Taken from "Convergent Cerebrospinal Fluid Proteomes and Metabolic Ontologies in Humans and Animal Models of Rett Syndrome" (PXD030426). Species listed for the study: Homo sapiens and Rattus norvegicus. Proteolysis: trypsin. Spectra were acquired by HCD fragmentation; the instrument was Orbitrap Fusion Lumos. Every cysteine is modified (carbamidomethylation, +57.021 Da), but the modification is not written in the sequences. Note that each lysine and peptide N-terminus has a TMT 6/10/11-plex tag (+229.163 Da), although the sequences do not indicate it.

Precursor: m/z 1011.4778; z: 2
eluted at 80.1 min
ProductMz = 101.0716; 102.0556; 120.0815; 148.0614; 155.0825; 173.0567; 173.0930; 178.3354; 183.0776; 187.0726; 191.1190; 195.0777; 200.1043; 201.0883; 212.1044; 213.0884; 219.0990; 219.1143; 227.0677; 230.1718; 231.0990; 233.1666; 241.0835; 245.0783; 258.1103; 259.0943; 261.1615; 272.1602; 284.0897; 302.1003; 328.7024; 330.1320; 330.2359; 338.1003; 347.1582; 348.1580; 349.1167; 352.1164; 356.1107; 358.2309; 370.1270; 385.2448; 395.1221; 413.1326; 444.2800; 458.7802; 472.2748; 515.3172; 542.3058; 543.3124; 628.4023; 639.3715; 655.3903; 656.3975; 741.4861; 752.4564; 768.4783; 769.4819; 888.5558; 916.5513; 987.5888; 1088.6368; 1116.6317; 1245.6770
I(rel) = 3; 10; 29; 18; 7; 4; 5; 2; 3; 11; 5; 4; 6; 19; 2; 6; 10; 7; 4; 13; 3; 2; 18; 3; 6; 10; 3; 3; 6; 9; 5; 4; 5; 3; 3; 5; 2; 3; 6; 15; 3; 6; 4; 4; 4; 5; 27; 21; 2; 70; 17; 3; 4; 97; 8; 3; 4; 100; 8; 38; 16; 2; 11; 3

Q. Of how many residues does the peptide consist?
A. Residue count: 17.

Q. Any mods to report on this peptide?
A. Modifications to report: none.

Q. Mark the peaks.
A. {"101.0716": "immonium Q", "102.0556": "immonium E", "120.0815": "immonium F", "148.0614": "y1", "173.0567": "internal DG", "187.0726": "internal GE", "191.1190": "internal FA-28", "200.1043": "internal AGA", "201.0883": "y2-18", "219.0990": "y2", "219.1143": "internal FA", "227.0677": "internal ED-18", "230.1718": "whole tag", "231.0990": "internal EE-28", "233.1666": "internal LF-28", "241.0835": "internal EE-18", "245.0783": "internal ED", "258.1103": "y3-18", "259.0943": "internal EE", "261.1615": "internal LF", "284.0897": "internal EDG-18", "302.1003": "internal EDG", "330.1320": "internal AEE", "330.2359": "a1", "347.1582": "y4", "348.1580": "internal FAE", "358.2309": "b1", "444.2800": "a2", "472.2748": "b2", "515.3172": "a3", "543.3124": "b3", "628.4023": "a4", "639.3715": "b4-17", "656.3975": "b4", "741.4861": "a5", "752.4564": "b5-17", "769.4819": "b5", "888.5558": "a6", "916.5513": "b6", "987.5888": "b7", "1088.6368": "a8", "1116.6317": "b8", "1245.6770": "b9"}

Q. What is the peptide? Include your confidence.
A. QNALLFAEEEDGEAGAE (secure, 99%)